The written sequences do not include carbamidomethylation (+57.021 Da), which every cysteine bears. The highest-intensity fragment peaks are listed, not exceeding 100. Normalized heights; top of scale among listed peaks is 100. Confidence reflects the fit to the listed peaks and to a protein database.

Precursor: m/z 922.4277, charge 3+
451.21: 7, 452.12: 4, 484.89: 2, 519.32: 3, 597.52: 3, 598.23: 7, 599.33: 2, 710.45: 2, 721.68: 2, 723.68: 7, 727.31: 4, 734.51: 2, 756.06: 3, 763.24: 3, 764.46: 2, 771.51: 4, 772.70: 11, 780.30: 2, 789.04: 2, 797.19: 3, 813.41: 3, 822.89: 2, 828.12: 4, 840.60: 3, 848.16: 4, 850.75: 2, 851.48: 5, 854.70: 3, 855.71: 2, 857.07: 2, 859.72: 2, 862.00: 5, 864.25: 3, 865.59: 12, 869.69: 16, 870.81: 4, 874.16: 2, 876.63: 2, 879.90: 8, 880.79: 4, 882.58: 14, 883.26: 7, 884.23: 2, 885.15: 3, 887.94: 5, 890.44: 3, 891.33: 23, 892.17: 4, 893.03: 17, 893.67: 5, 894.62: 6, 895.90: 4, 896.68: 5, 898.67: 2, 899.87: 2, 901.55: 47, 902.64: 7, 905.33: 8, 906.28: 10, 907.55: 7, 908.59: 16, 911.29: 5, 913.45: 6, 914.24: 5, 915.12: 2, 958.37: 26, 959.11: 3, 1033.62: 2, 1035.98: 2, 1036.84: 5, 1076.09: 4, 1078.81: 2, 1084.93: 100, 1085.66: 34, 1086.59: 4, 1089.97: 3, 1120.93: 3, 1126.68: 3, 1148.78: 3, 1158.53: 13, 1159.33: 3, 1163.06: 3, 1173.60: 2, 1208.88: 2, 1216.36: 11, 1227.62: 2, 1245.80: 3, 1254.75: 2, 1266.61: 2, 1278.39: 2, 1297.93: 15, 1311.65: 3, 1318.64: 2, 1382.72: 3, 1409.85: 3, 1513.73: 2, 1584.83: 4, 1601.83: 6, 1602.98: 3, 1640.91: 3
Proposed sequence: [Carbamyl]-EYDFPGVTCISVNDEVAHGIPSTSK
Match confidence: outside chance, 35%
Close rivals: n/a
Neutral mass: 2764.261 Da
Peak assignments: y5 (519.32), y17++ (907.55), y18++ (958.37), y21++ (1084.93), y22++ (1158.53), y22+++ (772.70), b3 (451.21), b4 (598.23), b7 (851.48), b22++ (1216.36), b4 13C (599.33)

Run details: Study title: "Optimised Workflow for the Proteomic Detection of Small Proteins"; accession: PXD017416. Sampled organism(s): Bacillus subtilis subsp. subtilis str. 168. Enzyme used for proteolysis: trypsin. Precursors were fragmented using CID. Expect fragment mass errors of up to 0.5 m/z.